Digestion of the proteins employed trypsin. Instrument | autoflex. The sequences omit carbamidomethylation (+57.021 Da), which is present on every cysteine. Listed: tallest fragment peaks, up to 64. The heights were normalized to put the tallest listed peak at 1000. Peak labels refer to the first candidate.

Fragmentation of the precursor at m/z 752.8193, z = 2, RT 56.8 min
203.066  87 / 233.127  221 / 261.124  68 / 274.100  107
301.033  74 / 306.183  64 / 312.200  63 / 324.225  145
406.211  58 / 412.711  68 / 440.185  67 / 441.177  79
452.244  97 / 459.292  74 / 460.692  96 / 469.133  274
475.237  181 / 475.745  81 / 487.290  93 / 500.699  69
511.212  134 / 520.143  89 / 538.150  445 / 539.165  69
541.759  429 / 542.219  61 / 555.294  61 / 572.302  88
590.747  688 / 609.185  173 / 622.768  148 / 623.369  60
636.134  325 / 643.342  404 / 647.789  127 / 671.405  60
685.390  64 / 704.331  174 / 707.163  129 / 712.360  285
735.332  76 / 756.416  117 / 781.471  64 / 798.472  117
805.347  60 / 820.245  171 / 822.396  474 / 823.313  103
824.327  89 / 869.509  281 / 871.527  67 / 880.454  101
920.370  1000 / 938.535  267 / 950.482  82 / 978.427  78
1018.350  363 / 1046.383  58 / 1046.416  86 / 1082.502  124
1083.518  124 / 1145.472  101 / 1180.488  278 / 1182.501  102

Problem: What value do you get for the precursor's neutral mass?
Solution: 1503.624 Da = 2 × (m/z − 1.00728).

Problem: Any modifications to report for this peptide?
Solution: Yes, it is modified: phosphorylation on S9 and phosphorylation on S12.

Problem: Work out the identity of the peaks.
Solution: 469.133 [y4]; 636.134 [y5 +S[+79.9663]]; 707.163 [y6 +A]; 820.245 [y7 +L]; 1018.350 [y9 +PT]; 324.225 [b3 +LLP]; 487.290 [b4 +Y]; 685.390 [b6 +PT]; 798.472 [b7 +L]; 869.509 [b8 +A]; 203.066 [y2-H3PO4]; 274.100 [y3-H3PO4]; 538.150 [y5-H3PO4]; 609.185 [y6-H3PO4]; 823.313 [y8-H3PO4]; 920.370 [y9-H3PO4]; 1180.488 [y11-H3PO4]; 938.535 [b9-H3PO4]; 459.292 [a4]; 233.127 [int PY-CO]; 261.124 [int PY]; 572.302 [int PYPTL]; 643.342 [int PYPTLA]

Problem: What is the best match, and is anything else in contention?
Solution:
#1 LLPYPTLAS[+79.9663]PAS[+79.9663]D, probability 0.99

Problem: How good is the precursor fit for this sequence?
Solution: That is an error of -3.9 ppm, since the calculated m/z is 752.8222.